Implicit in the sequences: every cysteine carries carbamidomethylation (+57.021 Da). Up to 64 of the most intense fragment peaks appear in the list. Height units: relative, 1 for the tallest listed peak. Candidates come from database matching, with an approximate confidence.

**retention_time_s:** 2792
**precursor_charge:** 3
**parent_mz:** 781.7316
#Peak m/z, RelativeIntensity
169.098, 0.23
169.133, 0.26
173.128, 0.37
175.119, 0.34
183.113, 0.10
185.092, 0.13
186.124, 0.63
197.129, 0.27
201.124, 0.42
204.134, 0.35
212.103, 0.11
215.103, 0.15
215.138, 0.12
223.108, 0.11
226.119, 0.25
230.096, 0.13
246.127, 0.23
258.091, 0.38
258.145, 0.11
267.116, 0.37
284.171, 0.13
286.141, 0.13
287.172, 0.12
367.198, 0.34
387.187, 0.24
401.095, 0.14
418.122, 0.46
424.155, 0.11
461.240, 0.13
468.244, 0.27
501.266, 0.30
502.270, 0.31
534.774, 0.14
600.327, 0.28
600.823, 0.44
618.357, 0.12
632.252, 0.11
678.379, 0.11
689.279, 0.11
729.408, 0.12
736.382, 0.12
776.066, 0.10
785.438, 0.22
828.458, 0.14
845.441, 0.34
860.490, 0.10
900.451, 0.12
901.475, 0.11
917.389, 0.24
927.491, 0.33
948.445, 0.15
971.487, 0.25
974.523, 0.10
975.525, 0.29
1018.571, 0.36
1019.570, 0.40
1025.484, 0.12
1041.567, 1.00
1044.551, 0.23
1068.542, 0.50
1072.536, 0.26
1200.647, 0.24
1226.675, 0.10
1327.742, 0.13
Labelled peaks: 186.12: y2-H2O | 204.13: y2 | 230.10: a2 | 258.09: b2 | 258.15: int. VTG | 286.14: int. GLD | 287.17: int. TGK | 367.20: y3 | 387.19: int. TGLD | 418.12: b3 | 461.24: int. PVYT | 468.24: y4 | 632.25: b5 | 689.28: b6 | 845.44: y7 | 917.39: b8 | 927.49: y8-NH3 | 1041.57: y9 | 1226.68: y11 | 1327.74: y12
Shortlist:
- CPCLTGLDVTGKPVYTLTYGK - confident, 99%
Modified residues: only the fixed ones | Molecular formula: C104H167N25O32S2 | Theoretical neutral mass: 2342.1650 Da | Precursor error: +3.4 ppm | Explained intensity: 37% | Bonds covered: 12 of 20 | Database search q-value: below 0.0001 | From protein: Disco-interacting protein 2 homolog B (Dip2b, Q3UH60) | Protein positions: 351-371 | Species: Mus musculus | Order not shown by the fragments: C1-P2, L4-T5, L7-D8, G11-K12, P13-V14, Y15-L17, G20-K21

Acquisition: Organism(s): Mus musculus. The study asks how glucose availability shapes the cargo of extracellular vesicles released by gastric cancer cells. GAN-KP mouse gastric cancer cells were cultured in normal glucose, high glucose or long-term high glucose (a model of chronic diabetes), and EVs from the conditioned media were profiled by proteomics and transcriptomics. The sample: strain: GAN-KP gastric cancer cells; material: extracellular vesicles from conditioned medium. The protein sample was treated with trypsin for digestion. MS used: Q Exactive.